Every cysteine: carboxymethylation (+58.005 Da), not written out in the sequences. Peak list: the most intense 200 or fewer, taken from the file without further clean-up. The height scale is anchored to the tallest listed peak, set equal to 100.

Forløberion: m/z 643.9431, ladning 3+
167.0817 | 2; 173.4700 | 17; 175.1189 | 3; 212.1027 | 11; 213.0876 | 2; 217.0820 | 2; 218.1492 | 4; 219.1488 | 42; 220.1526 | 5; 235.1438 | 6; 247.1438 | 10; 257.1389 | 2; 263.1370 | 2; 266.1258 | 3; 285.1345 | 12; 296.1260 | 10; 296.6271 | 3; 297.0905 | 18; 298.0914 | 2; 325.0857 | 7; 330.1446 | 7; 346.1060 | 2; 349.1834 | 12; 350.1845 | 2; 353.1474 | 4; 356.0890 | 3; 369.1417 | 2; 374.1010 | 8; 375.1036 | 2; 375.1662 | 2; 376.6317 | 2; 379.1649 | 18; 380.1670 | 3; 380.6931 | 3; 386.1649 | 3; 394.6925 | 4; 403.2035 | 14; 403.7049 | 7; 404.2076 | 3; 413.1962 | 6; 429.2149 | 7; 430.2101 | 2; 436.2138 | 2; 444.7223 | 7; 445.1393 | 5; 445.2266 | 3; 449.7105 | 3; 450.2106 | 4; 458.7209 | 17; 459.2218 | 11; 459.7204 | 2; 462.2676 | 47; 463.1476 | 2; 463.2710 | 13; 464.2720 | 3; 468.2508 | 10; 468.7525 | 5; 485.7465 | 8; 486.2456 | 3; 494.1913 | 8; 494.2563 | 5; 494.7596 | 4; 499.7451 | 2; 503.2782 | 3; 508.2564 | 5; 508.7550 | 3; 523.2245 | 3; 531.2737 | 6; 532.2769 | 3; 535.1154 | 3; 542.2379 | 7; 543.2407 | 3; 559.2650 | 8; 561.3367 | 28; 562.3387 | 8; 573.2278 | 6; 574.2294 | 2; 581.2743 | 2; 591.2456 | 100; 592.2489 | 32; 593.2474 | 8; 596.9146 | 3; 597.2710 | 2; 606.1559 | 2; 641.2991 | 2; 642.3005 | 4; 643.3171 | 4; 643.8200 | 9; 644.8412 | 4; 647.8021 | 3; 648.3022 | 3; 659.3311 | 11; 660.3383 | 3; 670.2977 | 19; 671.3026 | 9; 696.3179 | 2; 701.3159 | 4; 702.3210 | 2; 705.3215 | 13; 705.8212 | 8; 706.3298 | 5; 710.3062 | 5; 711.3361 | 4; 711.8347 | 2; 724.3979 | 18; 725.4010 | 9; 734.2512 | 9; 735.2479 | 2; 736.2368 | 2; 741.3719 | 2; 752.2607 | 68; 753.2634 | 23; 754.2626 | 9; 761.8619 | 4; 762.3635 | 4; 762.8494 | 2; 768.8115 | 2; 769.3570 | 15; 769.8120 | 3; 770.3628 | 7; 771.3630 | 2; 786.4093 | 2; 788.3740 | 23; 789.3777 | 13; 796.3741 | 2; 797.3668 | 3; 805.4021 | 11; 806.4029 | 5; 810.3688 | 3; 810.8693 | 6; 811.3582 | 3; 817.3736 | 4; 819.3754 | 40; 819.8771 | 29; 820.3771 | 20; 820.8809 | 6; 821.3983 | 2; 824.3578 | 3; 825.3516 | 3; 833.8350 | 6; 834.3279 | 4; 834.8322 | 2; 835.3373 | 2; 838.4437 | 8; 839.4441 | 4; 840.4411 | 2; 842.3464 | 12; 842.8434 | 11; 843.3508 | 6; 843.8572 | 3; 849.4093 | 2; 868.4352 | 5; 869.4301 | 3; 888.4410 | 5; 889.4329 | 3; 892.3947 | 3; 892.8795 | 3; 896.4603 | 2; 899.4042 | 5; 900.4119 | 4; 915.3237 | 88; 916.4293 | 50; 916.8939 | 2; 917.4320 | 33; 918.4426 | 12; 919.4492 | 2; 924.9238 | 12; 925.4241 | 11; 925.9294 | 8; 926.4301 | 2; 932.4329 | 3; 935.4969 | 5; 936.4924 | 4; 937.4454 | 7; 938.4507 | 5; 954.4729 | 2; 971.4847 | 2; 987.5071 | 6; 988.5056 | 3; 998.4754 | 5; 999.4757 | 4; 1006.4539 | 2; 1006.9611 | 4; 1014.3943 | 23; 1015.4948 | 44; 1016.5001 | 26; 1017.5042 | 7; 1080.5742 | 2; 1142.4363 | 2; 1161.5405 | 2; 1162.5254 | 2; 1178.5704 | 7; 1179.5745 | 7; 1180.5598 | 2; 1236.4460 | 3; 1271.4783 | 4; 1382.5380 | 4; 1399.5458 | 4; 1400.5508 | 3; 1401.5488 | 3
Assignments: 218.1492 = y2, 379.1649 = y3, 494.1913 = y4, 591.2456 = y5, 296.1260 = y5++, 752.2607 = y6, 376.6317 = y6++, 915.3237 = y7, 1014.3943 = y8, 1142.4363 = y9, 1271.4783 = y10, 1399.5458 = y11, 768.8115 = y12++, 842.3464 = y13++, 247.1438 = b2, 531.2737 = b4, 659.3311 = b5, 788.3740 = b6, 394.6925 = b6++, 916.4293 = b7, 458.7209 = b7++, 1015.4948 = b8, 508.2564 = b8++, 1178.5704 = b9, 670.2977 = b10++, 573.2278 = y5-H2O, 734.2512 = y6-H2O, 1382.5380 = y11-NH3, 833.8350 = y13-NH3++, 257.1389 = b4-H2O++, 642.3005 = b5-NH3, 899.4042 = b7-NH3, 449.7105 = b7-H2O++, 450.2106 = b7-NH3++, 998.4754 = b8-NH3, 499.7451 = b8-NH3++, 1161.5405 = b9-NH3, 581.2743 = b9-NH3++, 710.3062 = b11-NH3++, 219.1488 = a2, 503.2782 = a4, 888.4410 = a7, 987.5071 = a8, 213.0876 = internal-PD, 235.1438 = internal-VY-CO, 263.1370 = internal-VY, 266.1258 = internal-HQ, 285.1345 = internal-FH, 297.0905 = internal-YC-CO, 325.0857 = internal-YC, 374.1010 = internal-CPD, 386.1649 = internal-QEQ, 413.1962 = internal-FHQ, 445.1393 = internal-PDCA, 523.2245 = internal-HQEQ, 535.1154 = internal-CPDC, 542.2379 = internal-FHQE, 220.1526 = a2 isotope, 296.6271 = y5++ isotope, 298.0914 = internal-YC-CO isotope, 375.1036 = internal-CPD isotope, 380.1670 = y3 isotope, 459.2218 = b7++ isotope, 459.7204 = b7++ 2nd isotope, 508.7550 = b8++ isotope, 532.2769 = b4 isotope, 543.2407 = internal-FHQE isotope, 574.2294 = y5-H2O isotope, 592.2489 = y5 isotope, 593.2474 = y5 2nd isotope, 660.3383 = b5 isotope, 735.2479 = y6-H2O isotope, 753.2634 = y6 isotope, 754.2626 = y6 2nd isotope, 789.3777 = b6 isotope, 842.8434 = y13++ isotope, 843.3508 = y13++ 2nd isotope, 843.8572 = y13++ 3rd isotope, 900.4119 = b7-NH3 isotope, 917.4320 = b7 isotope, 918.4426 = b7 2nd isotope, 919.4492 = b7 3rd isotope, 988.5056 = a8 isotope, 999.4757 = b8-NH3 isotope, 1016.5001 = b8 isotope, 1017.5042 = b8 2nd isotope, 1400.5508 = y11 isotope, 1401.5488 = y11 2nd isotope
Top hit: FVFHQEQVYCPDCAK (99%)
Mods: only the fixed ones; Calculated mass: 1928.8073 Da; Error: +0.1 ppm; Explained intensity: 59%; Order taken from the database: F1-V2, A14-K15
Probable co-eluting peptide: TDLNHENLKGGDDLDPNYVLSSR, 4+, precursor 643.81. Ions: 175.1189 = y1, 217.0820 = b2, 349.1834 = y3, 462.2676 = y4, 561.3367 = y5, 724.3979 = y6, 824.3578 = b7, 838.4437 = y7, 935.4969 = y8, 937.4454 = b8, 1179.5745 = b11

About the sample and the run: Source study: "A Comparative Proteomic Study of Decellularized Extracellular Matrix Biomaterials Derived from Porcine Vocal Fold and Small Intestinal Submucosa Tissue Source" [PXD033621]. The biological material was derived from Sus scrofa. Sample conditions: material: vocal fold; treatment: native (not decellularized). The protein sample was treated with trypsin for digestion. Acquired on Orbitrap Fusion.